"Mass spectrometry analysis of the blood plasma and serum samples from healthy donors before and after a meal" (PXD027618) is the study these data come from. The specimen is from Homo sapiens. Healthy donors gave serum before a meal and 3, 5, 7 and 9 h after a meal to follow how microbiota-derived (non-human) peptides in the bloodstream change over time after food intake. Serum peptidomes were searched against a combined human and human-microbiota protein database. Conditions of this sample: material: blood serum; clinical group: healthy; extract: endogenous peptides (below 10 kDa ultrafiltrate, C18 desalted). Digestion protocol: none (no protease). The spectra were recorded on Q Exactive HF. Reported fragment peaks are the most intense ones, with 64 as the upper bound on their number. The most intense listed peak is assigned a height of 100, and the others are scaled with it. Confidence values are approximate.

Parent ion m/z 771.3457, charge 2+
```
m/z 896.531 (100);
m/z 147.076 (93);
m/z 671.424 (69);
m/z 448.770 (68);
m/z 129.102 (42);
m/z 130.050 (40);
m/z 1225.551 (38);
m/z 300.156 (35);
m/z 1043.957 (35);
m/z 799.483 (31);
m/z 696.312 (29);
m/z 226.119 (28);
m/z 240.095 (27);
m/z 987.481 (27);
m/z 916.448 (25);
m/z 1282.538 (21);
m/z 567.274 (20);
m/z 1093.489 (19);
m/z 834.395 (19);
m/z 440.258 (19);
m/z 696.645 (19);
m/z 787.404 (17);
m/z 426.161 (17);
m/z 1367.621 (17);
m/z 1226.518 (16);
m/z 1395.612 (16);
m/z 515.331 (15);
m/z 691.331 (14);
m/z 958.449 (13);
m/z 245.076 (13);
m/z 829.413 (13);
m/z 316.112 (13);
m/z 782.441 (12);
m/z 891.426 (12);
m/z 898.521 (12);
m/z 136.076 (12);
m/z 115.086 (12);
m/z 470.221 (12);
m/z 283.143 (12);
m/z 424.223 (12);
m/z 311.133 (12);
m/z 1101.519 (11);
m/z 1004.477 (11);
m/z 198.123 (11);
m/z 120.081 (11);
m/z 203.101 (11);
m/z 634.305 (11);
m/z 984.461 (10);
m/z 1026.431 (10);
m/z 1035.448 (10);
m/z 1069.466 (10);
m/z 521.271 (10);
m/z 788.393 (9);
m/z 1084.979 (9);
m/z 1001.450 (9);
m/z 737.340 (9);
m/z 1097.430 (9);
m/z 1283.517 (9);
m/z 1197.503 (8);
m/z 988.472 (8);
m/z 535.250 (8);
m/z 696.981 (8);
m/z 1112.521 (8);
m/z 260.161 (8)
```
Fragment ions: 147.076 is y1 +Q, 260.161 is y2 +L, 787.404 is y7, 916.448 is y8 +E, 987.481 is y9 +A, 240.095 is b2 +(-17.03)-QQ, 311.133 is b3 +A, 426.161 is b4 +D, 1097.430 is b10, 1282.538 is b12 +QG, 1395.612 is b13 +L, 130.050 is y1-NH3, 300.156 is y3-NH3, 283.143 is a3, 1367.621 is a13, 316.112 is internal ADE
Proposed sequence: (-17.03)-QQADEAEDRAQGLQ
How sure: almost certain, 99%
Could also be: none found
Modified residues: cyclisation to pyroglutamate on the N-terminus
Bonds covered: 9 of 13
From protein: Tropomyosin alpha-4 chain (TPM4, P67936)
Precursor neutral mass: 1540.677 Da